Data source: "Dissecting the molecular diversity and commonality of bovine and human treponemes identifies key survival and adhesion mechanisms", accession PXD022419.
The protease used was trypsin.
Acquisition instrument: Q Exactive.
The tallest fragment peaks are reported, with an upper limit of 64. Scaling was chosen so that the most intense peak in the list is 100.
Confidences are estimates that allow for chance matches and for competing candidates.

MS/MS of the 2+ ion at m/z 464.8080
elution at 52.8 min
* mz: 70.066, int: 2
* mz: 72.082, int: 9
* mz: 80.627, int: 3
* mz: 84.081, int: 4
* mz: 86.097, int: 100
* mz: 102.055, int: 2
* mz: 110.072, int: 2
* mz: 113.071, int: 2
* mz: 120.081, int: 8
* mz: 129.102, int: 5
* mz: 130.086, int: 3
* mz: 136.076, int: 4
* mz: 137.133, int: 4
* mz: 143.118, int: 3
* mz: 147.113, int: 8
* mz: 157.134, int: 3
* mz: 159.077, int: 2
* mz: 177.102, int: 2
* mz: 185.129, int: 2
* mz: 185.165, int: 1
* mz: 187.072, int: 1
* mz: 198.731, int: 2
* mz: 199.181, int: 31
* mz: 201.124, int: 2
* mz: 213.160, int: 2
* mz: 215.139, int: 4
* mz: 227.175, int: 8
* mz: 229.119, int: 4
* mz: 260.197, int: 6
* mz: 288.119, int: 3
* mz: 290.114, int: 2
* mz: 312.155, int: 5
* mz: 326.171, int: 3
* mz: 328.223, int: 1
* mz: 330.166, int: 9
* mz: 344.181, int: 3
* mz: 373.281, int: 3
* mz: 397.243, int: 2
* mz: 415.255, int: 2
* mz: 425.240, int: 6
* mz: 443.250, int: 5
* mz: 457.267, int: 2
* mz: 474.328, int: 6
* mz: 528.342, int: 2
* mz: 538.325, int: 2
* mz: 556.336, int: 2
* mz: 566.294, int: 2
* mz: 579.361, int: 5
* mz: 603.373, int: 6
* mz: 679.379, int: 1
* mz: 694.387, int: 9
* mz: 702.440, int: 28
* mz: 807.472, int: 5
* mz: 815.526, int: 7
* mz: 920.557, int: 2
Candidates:
* IIVETLLK: very strong
Modifications: none | Molecular formula: C44H81N9O12 | Monoisotopic mass: 927.6005 Da | Intensity explained: 77% | Bonds covered: 7 of 7 | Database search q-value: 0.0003 | Source protein: Trigger factor (tig, A0AAE6M8H5) | Position in protein: 375-382
Explained peaks:
* mz: 70.066, int: 2 ?
* mz: 72.082, int: 9 imm V
* mz: 80.627, int: 3 ?
* mz: 84.081, int: 4 imm K-NH3
* mz: 86.097, int: 100 imm L/I
* mz: 102.055, int: 2 imm E
* mz: 110.072, int: 2 ?
* mz: 113.071, int: 2 ?
* mz: 120.081, int: 8 ?
* mz: 129.102, int: 5 y1-H2O
* mz: 130.086, int: 3 y1-NH3
* mz: 136.076, int: 4 ?
* mz: 137.133, int: 4 ?
* mz: 143.118, int: 3 ?
* mz: 147.113, int: 8 y1
* mz: 157.134, int: 3 ?
* mz: 159.077, int: 2 ?
* mz: 177.102, int: 2 ?
* mz: 185.129, int: 2 ?
* mz: 185.165, int: 1 internal IV-CO
* mz: 187.072, int: 1 ?
* mz: 198.731, int: 2 ?
* mz: 199.181, int: 31 a2
* mz: 201.124, int: 2 internal VE-CO
* mz: 213.160, int: 2 internal IV
* mz: 215.139, int: 4 internal TL
* mz: 227.175, int: 8 b2
* mz: 229.119, int: 4 internal VE
* mz: 260.197, int: 6 y2
* mz: 288.119, int: 3 ?
* mz: 290.114, int: 2 ?
* mz: 312.155, int: 5 internal VET-H2O
* mz: 326.171, int: 3 internal ETL-H2O
* mz: 328.223, int: 1 internal TLL
* mz: 330.166, int: 9 internal VET
* mz: 344.181, int: 3 internal ETL
* mz: 373.281, int: 3 y3
* mz: 397.243, int: 2 ?
* mz: 415.255, int: 2 ?
* mz: 425.240, int: 6 ?
* mz: 443.250, int: 5 internal IVET
* mz: 457.267, int: 2 internal ETLL
* mz: 474.328, int: 6 y4
* mz: 528.342, int: 2 a5
* mz: 538.325, int: 2 b5-H2O
* mz: 556.336, int: 2 b5
* mz: 566.294, int: 2 ?
* mz: 579.361, int: 5 ?
* mz: 603.373, int: 6 y5
* mz: 679.379, int: 1 ?
* mz: 694.387, int: 9 ?
* mz: 702.440, int: 28 y6
* mz: 807.472, int: 5 ?
* mz: 815.526, int: 7 y7
* mz: 920.557, int: 2 ?